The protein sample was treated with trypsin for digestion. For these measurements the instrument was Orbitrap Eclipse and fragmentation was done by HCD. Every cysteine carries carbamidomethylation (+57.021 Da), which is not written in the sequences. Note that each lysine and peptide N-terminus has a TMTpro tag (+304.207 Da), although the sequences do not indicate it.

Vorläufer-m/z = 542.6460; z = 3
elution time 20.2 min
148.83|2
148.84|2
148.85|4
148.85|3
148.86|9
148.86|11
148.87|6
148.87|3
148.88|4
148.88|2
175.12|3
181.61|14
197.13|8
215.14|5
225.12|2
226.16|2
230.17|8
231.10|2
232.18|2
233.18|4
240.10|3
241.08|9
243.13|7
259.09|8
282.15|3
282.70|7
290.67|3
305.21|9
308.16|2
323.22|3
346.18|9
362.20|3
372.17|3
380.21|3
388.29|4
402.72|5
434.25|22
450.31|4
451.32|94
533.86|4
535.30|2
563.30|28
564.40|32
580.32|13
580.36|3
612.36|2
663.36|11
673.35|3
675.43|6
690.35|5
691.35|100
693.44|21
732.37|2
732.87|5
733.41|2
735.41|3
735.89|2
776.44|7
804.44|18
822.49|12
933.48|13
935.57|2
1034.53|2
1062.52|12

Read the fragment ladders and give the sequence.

A precursor at m/z 542.6460 with charge 3+ means a neutral mass of 1624.916 Da.

y ladder, read from the C-terminal end, beginning with water plus a proton (19.018):
y1 451.32: +432.30 = K(+304.21)
y2 564.40: +113.08 = L/I
y3 693.44: +129.04 = E
y4 822.49: +129.05 = E
y5 935.57: +113.08 = L/I
Delta mass, final y ion to intact peptide (MH+): 690.35 = a gap of unknown composition

In the b series, reading runs from the N-terminus and begins at a proton (1.007):
b1 434.25: +433.24 = E with the terminal +304.21
b2 563.30: +129.05 = E
b3 691.35: +128.05 = Q
b4 804.44: +113.09 = L/I
b5 933.48: +129.04 = E
b6 1062.52: +129.04 = E
Remaining mass between the last b ion and MH+ - H2O: 545.39 = a gap consistent with K(+304.21) + L/I

We match the spectrum to EEQIEELK, calculated mass 1624.917 Da. The mass differences alone cannot distinguish L from I.

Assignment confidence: very high
Ions assigned: {"y1": 451.32, "y1(2+)": 226.16, "y2": 564.40, "y2(2+)": 282.70, "y3": 693.44, "y4": 822.49, "y5": 935.57, "b1": 434.25, "b2": 563.30, "b3": 691.35, "b4": 804.44, "b5": 933.48, "b6": 1062.52, "y3-18": 675.43, "b3-18": 673.35, "a2": 535.30, "a3": 663.36, "a4": 776.44, "a6": 1034.53, "int. IE-28": 215.14, "int. IE-18": 225.12, "int. EE-28": 231.10, "int. EE-18": 241.08, "int. IE": 243.13, "int. EE": 259.09, "int. IEE": 372.17, "whole tag": 305.21}